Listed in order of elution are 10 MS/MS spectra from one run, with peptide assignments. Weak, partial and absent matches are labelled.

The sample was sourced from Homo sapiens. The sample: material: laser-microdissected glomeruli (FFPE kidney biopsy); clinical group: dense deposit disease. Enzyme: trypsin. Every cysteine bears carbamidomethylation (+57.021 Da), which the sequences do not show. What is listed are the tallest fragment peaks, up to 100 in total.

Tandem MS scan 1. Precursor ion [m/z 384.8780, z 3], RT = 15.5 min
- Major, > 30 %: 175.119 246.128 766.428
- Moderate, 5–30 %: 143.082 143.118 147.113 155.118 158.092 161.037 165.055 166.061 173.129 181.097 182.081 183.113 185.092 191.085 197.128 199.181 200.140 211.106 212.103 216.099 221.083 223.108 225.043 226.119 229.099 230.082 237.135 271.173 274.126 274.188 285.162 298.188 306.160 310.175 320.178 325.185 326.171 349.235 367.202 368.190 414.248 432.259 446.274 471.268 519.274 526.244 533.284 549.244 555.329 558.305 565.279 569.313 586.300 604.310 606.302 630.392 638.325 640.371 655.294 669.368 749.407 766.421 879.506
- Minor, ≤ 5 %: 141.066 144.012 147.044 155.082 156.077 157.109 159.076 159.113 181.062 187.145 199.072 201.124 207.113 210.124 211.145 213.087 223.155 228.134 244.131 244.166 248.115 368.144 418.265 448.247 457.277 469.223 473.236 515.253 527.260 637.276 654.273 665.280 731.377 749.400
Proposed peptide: CIIPNHEK(+14.02)K
Match confidence: 35%
Close rivals: none of these (confidence 65%)
Matched peaks: 246.128 -> a2; 147.113 -> y1; 368.190 -> b6 2+; 766.421 -> y6; 669.368 -> y5; 274.126 -> b2; 555.329 -> y4; 879.506 -> y7; 749.400 -> y6-NH3; 201.124 -> y3-NH3 2+; 418.265 -> y3

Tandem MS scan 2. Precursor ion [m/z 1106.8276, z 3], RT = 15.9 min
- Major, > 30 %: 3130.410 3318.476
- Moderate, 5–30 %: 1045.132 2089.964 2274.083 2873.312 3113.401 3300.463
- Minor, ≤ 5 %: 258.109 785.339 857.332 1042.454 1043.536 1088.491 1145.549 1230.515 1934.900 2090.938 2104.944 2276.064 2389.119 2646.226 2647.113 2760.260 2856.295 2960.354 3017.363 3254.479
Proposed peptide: GMP(+15.99)GSP(+15.99)GGP(+15.99)GSDGKPGP(+15.99)P(+15.99)GSQGESGRP(+15.99)GP(+15.99)PGPSGPR
Match confidence: 10%
Close rivals: GM(+15.99)PGSP(+15.99)GGP(+15.99)GSDGKPGPP(+15.99)GSQGESGRP(+15.99)GP(+15.99)P(+15.99)GPSGPR (confidence 10%); GM(+15.99)PGSP(+15.99)GGP(+15.99)GSDGKPGP(+15.99)P(+15.99)GSQGESGRP(+15.99)GPP(+15.99)GPSGPR (confidence 10%); none of these (confidence 70%)
Same sequence; the site is what is uncertain.
Matched peaks, taking the likeliest candidate: 3318.476 -> precursor; 3130.410 -> y34; 2873.312 -> y31; 2274.083 -> y24; 3113.401 -> y34-NH3; 2856.295 -> y31-NH3; 2960.354 -> y32; 2646.226 -> y28; 3017.363 -> y33; 258.109 -> internal P(+15.99)GS; 2760.260 -> y30; 1230.515 -> b14; 2389.119 -> y25; 1934.900 -> y20

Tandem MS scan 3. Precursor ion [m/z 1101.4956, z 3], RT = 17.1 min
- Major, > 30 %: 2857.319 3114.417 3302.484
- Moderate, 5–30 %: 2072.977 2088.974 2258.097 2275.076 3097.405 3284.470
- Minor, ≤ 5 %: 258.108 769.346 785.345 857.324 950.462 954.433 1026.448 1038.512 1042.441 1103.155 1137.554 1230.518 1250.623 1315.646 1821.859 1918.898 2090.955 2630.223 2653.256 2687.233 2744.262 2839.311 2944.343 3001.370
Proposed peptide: GMP(+15.99)GSP(+15.99)GGPGSDGKP(+15.99)GPP(+15.99)GSQGESGRP(+15.99)GP(+15.99)PGPSGPR
Match confidence: 15%
Close rivals: GM(+15.99)PGSP(+15.99)GGPGSDGKP(+15.99)GPP(+15.99)GSQGESGRP(+15.99)GPP(+15.99)GPSGPR (confidence 15%); none of these (confidence 70%)
Same sequence; the site is what is uncertain.
Matched peaks, taking the likeliest candidate: 3302.484 -> precursor; 3114.417 -> y34; 2857.319 -> y31; 2088.974 -> y22; 3097.405 -> y34-NH3; 2630.223 -> y28; 1918.898 -> y20; 1137.554 -> y24 2+; 2944.343 -> y32; 2839.311 -> y31-H2O; 3001.370 -> y33; 2687.233 -> y29; 2744.262 -> y30; 258.108 -> internal P(+15.99)GS; 1250.623 -> y13; 950.462 -> y10; 1821.859 -> y19

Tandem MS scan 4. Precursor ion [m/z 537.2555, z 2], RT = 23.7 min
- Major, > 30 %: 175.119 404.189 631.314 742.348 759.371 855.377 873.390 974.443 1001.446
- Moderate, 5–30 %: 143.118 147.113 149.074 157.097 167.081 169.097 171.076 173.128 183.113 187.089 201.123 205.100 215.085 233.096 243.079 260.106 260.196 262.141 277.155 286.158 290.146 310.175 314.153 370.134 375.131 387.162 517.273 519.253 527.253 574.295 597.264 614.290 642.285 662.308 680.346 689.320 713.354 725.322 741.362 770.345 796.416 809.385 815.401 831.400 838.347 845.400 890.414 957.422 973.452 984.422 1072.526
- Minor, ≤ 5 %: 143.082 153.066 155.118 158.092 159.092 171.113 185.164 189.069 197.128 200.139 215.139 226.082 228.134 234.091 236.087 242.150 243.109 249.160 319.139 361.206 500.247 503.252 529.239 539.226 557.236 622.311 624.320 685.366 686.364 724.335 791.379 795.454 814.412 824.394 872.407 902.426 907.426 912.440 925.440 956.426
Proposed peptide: unidentified

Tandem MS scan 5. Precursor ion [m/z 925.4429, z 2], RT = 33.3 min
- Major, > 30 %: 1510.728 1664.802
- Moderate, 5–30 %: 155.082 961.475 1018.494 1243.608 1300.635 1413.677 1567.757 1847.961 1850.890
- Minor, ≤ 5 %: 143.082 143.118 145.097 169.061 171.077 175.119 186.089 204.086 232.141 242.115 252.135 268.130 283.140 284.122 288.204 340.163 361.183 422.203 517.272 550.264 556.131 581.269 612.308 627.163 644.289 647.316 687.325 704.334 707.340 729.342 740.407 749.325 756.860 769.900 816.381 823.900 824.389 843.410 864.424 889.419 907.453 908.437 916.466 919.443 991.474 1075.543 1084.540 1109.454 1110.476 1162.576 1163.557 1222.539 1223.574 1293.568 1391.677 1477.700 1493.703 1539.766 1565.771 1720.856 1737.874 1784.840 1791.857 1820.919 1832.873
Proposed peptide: GQPGPP(+15.99)GPQGPP(+15.99)GIGYEGR
Match confidence: 75%
Close rivals: none of these (confidence 25%)
Matched peaks: 1510.728 -> y15; 1664.802 -> y17; 1413.677 -> y14; 1567.757 -> y16; 1018.494 -> y10; 961.475 -> y9; 1243.608 -> y12; 1300.635 -> y13; 155.082 -> internal PG; 186.089 -> b2; 581.269 -> y5; 171.077 -> internal P(+15.99)G; 707.340 -> y14 2+; 175.119 -> y1; 864.424 -> y8; 232.141 -> y2; 422.203 -> internal PGPP(+15.99)G; 704.334 -> b8; 143.082 -> internal P(+15.99)G-CO; 169.061 -> b2-NH3; 824.389 -> y17-NH3 2+; 889.419 -> b10; 361.183 -> y3; 1493.703 -> y15-NH3; 283.140 -> b3; 268.130 -> internal GPP(+15.99); 340.163 -> b4; 823.900 -> y17-H2O 2+; 550.264 -> b6; 252.135 -> internal PGP

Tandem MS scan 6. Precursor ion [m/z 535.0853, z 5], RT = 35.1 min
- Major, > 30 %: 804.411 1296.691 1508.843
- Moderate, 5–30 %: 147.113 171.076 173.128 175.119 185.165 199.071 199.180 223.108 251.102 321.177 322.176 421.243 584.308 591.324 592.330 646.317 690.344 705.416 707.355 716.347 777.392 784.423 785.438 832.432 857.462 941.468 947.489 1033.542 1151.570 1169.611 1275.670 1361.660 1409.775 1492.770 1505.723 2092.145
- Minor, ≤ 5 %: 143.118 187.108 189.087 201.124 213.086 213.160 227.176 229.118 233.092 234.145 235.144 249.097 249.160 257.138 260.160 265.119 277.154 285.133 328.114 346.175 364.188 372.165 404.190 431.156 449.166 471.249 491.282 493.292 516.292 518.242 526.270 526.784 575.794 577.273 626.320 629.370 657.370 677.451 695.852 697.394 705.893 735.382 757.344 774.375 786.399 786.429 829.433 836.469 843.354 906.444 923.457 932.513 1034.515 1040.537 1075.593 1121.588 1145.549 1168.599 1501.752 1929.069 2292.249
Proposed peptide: not identified

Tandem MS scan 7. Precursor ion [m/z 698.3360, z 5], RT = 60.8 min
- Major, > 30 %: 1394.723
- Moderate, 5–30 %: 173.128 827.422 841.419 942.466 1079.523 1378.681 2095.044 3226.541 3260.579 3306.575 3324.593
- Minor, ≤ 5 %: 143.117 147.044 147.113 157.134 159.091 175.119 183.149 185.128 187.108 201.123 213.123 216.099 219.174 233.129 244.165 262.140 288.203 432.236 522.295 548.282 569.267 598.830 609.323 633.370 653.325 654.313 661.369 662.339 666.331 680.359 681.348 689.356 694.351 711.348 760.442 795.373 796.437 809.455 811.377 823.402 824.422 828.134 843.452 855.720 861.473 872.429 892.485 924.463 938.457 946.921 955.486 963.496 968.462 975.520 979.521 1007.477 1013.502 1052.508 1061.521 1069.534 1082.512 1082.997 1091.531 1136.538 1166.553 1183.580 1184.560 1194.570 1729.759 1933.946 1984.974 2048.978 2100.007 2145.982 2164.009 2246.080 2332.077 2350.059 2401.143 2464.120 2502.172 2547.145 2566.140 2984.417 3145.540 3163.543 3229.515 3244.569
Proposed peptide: YPIEHGIITNWDDM(+15.99)EK(+14.02)IWHHTFYNELR
Match confidence: 65%
Close rivals: YPIE(+14.02)HGIITNWDDM(+15.99)EKIWHHTFYNELR (confidence 10%); YPIEHGIITNWDDM(+15.99)E(+14.02)KIWHHTFYNELR (confidence 10%); none of these (confidence 15%)
Same sequence; the site is what is uncertain.
Matched peaks, taking the likeliest candidate: 3324.593 -> y26; 942.466 -> y7; 1079.523 -> y8; 3260.579 -> y26-CH4SO; 841.419 -> y6; 3306.575 -> y26-H2O; 1061.521 -> y8-H2O; 159.091 -> immonium W; 288.203 -> y2; 2464.120 -> y18; 694.351 -> y5; 175.119 -> y1; 1082.512 -> y16 2+; 2350.059 -> y17; 1166.553 -> y17-H2O 2+; 2048.978 -> y15; 2547.145 -> y19-H2O; 924.463 -> y7-H2O; 823.402 -> y6-H2O; 2164.009 -> y16; 233.129 -> a2; 1984.974 -> y15-CH4SO; 2332.077 -> y17-H2O; 1933.946 -> y14; 855.720 -> y19 3+; 654.313 -> b11-NH3 2+; 2145.982 -> y16-H2O; 1136.538 -> b18 2+; 3163.543 -> y25-CH4SO; 711.348 -> b12-H2O 2+

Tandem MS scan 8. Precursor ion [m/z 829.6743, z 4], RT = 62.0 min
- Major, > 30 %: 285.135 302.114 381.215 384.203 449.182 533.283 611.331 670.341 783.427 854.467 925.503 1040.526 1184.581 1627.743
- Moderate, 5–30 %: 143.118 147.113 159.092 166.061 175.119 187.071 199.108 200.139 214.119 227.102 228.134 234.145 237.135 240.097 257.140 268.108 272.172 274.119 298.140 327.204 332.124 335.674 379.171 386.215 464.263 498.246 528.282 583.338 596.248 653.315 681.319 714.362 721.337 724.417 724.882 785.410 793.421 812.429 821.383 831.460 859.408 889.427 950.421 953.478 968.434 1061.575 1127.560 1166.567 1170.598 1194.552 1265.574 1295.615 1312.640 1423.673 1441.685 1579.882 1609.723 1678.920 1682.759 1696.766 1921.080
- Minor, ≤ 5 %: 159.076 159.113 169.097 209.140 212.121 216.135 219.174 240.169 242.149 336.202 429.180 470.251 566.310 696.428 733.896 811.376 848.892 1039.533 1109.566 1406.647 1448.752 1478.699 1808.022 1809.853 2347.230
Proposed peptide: VHVSEEGTEPEAMLQVLGPK(+14.02)PALPAGTEDTAK
Match confidence: 35%
Close rivals: none of these (confidence 65%)
Matched peaks: 783.427 -> y23 3+; 889.427 -> y9; 968.434 -> b9; 724.882 -> y15-H2O 2+; 237.135 -> b2; 147.113 -> y1; 1170.598 -> y12; 821.383 -> b8-H2O; 721.337 -> y7; 200.139 -> y2-H2O; 950.421 -> b9-H2O; 831.460 -> y17-NH3 2+; 681.319 -> b6; 1579.882 -> y16; 1061.575 -> y21 2+; 1265.574 -> b12; 1678.920 -> y17; 336.202 -> b3; 209.140 -> a2; 733.896 -> y15 2+; 212.121 -> b4 2+

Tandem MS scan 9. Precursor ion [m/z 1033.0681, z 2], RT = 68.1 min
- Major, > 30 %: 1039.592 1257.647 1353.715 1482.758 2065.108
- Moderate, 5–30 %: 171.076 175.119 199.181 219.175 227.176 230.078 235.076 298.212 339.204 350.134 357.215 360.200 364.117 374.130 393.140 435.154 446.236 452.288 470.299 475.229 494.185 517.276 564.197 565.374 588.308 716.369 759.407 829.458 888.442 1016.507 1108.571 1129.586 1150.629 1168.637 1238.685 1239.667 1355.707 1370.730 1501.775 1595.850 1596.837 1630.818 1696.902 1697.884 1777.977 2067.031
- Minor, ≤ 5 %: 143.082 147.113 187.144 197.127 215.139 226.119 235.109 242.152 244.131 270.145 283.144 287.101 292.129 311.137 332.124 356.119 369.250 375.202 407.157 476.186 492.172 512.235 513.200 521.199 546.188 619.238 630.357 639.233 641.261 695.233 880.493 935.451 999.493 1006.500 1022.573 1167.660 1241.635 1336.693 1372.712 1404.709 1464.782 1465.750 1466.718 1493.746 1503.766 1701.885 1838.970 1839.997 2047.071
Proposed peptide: IIAATIENAQ(+0.98)PILQIDNAR
Match confidence: 90%
Close rivals: IIAATIEN(+0.98)AQPILQIDNAR (confidence 10%)
Same sequence; the site is what is uncertain.
Modified residues: deamidation on Q10
Matched intensity: 47%
Organism: Homo sapiens
Matched peaks, taking the likeliest candidate: 1039.592 -> y9; 1482.758 -> y13; 1353.715 -> y12; 1168.637 -> y10; 452.288 -> b5-H2O; 298.212 -> b3; 360.200 -> y3; 716.369 -> y6; 829.458 -> y7; 1239.667 -> y11; 227.176 -> b2; 175.119 -> y1; 199.181 -> a2; 1595.850 -> y14; 230.078 -> internal DN; 1696.902 -> y15; 470.299 -> b5; 357.215 -> internal IAAT; 1150.629 -> y10-H2O; 588.308 -> y5; 475.229 -> y4; 565.374 -> b6-H2O; 369.250 -> b4; 226.119 -> internal AAT-H2O; 242.152 -> internal LQ; 143.082 -> internal AA; 187.144 -> internal TI-CO; 244.131 -> internal AAT; 1022.573 -> y9-NH3; 1336.693 -> y12-NH3; 1838.970 -> y17; 215.139 -> internal TI; 197.127 -> internal TI-H2O

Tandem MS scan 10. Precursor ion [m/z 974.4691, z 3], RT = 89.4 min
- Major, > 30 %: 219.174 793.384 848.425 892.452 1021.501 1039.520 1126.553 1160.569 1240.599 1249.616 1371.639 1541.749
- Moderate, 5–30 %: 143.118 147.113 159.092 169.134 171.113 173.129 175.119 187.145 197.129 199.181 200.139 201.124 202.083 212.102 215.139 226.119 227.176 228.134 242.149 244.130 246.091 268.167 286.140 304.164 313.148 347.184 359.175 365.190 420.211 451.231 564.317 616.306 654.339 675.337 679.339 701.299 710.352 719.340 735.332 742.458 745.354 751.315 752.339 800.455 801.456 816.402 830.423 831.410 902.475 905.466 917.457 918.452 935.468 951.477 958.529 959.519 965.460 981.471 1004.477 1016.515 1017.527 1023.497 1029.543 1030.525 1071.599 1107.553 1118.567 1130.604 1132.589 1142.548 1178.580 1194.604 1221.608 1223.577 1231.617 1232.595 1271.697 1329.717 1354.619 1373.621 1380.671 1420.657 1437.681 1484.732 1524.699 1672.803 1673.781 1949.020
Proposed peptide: QVHPDTGISSK(+27.99)AMGIMNSFVNDIFER
Match confidence: 90%
Close rivals: none in contention
Modified residues: formylation on K11
Matched intensity: 67%
Matched peaks: 1371.639 -> y11; 1240.599 -> y10; 1039.520 -> y8; 1126.553 -> y9; 793.384 -> y6; 892.452 -> y7; 1541.749 -> y13; 1249.616 -> b12; 1160.569 -> b11-H2O; 1021.501 -> y8-H2O; 848.425 -> b8; 1354.619 -> y11-NH3; 175.119 -> y1; 1178.580 -> b11; 564.317 -> y4; 451.231 -> y3; 1223.577 -> y10-NH3; 935.468 -> b9; 1437.681 -> b14; 616.306 -> b12-H2O 2+; 1484.732 -> y12; 365.190 -> b3; 831.410 -> b8-NH3; 679.339 -> y5; 143.118 -> internal GI-CO; 1232.595 -> b12-NH3; 1380.671 -> b13; 201.124 -> internal IS; 226.119 -> y3 2+; 1004.477 -> b10-H2O; 228.134 -> b2; 1524.699 -> y13-NH3; 171.113 -> internal GI; 719.340 -> b14 2+; 173.129 -> internal IS-CO; 304.164 -> y2; 246.091 -> internal MN; 200.139 -> a2; 1231.617 -> b12-H2O; 1420.657 -> b14-NH3; 830.423 -> b8-H2O; 917.457 -> b9-H2O; 244.130 -> internal SK(+27.99); 359.175 -> internal K(+27.99)AM; 202.083 -> internal NS; 347.184 -> b3-H2O